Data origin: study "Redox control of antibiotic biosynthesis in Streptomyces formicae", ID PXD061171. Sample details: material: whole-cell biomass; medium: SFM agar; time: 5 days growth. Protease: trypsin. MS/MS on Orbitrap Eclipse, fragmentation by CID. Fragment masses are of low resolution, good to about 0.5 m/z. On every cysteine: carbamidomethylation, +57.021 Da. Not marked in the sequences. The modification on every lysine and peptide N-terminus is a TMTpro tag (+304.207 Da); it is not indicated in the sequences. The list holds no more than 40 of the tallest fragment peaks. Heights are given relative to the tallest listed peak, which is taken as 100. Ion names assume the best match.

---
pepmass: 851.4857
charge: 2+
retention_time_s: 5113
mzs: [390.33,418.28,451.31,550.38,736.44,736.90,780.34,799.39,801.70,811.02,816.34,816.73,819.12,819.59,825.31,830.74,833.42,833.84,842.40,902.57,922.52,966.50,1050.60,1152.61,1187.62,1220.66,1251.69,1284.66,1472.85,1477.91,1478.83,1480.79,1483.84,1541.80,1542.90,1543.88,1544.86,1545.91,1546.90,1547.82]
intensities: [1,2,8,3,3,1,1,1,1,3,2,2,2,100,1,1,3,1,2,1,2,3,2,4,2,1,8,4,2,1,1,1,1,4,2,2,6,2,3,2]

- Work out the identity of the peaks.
  451.31 y1+ | 550.38 y2+ | 736.44 y3+ | 922.52 y4+ | 1284.66 y7+ | 418.28 b1+ | 966.50 b5+ | 1152.61 b6+ | 1251.69 b7+ | 390.33 a1+ | 842.40 parent-H2O++

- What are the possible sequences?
  LSM(ox)QWWVK
P(correct): 99%

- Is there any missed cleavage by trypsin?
  No.